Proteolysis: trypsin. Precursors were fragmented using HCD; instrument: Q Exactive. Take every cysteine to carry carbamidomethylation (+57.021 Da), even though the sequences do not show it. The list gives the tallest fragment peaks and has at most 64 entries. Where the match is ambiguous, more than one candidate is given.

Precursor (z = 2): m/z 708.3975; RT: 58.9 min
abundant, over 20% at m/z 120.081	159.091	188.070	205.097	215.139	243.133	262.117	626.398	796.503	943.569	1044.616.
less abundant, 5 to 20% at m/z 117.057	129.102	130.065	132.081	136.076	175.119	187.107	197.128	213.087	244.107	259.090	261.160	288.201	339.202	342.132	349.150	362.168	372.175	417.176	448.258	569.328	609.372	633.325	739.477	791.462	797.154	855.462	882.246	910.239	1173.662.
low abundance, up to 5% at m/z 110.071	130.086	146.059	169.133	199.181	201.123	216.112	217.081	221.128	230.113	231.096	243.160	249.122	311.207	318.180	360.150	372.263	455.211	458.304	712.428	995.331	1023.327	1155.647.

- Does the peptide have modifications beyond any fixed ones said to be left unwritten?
  No.

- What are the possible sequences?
  LEETFGLPAGLLR
How sure: 99%
Alternatives: none

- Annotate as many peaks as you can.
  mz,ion
626.398,y6
796.503,y8
205.097,internal-FG
243.133,b2
120.081,imm(F)
943.569,y9
215.139,a2
1044.616,y10
1173.662,y11
175.119,y1
739.477,y7
372.175,b3
213.087,internal-ET-H2O
609.372,y6-NH3
288.201,y2
339.202,internal-GLPA
259.090,internal-EE
221.128,internal-TF-CO
455.211,b4-H2O
249.122,internal-TF
458.304,y4
318.180,internal-FGL
1155.647,y11-H2O
231.096,internal-ET

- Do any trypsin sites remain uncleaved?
  Zero.

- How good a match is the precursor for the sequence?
  Since the calculated m/z is 708.3983, the error works out to -1.1 ppm.

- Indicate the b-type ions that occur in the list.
  b2 and b3.

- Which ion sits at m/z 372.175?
  m/z 372.175 corresponds to b3, i.e. the first 3 residues (LEE), charge 1+.